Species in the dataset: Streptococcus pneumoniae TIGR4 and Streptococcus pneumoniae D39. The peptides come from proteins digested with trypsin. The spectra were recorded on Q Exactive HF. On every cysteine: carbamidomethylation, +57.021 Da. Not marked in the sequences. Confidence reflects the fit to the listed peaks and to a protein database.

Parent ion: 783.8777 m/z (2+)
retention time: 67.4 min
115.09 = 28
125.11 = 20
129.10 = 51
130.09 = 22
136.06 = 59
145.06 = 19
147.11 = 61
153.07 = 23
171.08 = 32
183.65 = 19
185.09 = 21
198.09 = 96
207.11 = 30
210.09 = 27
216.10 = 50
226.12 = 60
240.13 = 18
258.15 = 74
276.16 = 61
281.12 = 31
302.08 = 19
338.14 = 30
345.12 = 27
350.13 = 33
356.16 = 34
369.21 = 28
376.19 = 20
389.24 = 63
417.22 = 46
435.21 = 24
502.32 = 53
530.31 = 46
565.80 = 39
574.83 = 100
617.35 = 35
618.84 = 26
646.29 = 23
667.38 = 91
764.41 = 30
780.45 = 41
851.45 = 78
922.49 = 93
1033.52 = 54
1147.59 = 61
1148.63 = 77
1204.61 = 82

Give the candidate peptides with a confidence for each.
{"AGSM[Oxidation]GPQASFDLLEK": 0.99}

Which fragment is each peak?
  129.10 y1-18
  130.09 y1-17
  145.06 internal-GS
  147.11 y1
  198.09 b3-18
  216.10 b3
  226.12 internal-PQ
  258.15 y2-18
  276.16 y2
  345.12 b4-18
  350.13 internal-SFD
  376.19 internal-FDL
  389.24 y3
  417.22 y7-18^2
  502.32 y4
  565.80 y10-17^2
  617.35 y5
  764.41 y6
  851.45 y7
  922.49 y8
  1033.52 y9-17
  1147.59 y10
  1204.61 y11

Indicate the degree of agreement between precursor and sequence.
A theoretical m/z of 783.8771 puts the error at +0.8 ppm.

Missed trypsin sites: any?
None present.